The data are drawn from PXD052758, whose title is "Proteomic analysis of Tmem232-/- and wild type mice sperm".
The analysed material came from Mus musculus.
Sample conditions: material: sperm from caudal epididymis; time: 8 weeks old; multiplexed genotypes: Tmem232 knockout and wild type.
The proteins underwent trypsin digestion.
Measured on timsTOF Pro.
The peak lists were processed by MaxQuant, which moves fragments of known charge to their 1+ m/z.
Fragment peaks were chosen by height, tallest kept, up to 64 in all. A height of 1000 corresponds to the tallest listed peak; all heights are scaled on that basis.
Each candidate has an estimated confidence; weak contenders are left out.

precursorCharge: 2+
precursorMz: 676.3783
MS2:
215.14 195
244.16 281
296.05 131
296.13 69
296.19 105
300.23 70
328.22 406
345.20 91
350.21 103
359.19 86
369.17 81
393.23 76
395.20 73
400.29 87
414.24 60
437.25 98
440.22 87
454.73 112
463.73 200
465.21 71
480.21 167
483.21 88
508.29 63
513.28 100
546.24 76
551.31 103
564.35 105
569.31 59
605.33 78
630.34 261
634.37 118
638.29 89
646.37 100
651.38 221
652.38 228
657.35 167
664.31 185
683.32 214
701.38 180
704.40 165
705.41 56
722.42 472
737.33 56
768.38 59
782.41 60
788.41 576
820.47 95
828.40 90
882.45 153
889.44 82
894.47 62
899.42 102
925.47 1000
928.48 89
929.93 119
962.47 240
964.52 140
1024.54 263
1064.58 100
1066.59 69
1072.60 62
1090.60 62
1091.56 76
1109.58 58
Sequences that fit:
#1 TLLVHSAPSTTPK [0.99]
Mods: none
Formula: C60H102N16O19
Calculated mass: 1350.7507 Da
Precursor error: -6.4 ppm
Matched intensity: 47%
Bonds covered: 7 of 12
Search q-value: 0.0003
Protein match: Spermatogenesis-associated protein 6 (Spata6, Q3U6K5)
Protein positions: 338-350
Taxon: Mus musculus
Observed mass: 1350.742 Da
Order taken from the database: T1-L2, P8-T11, P12-K13
Peak identities:
  215.14 b2
  244.16 y2
  300.23 a3
  328.22 b3
  454.73 y9-NH3++
  564.35 b5
  569.31 y11++
  630.34 y6
  651.38 b6
  701.38 y7
  704.40 b7-H2O
  722.42 b7
  788.41 y8
  925.47 y9
  1024.54 y10
  1090.60 b11-H2O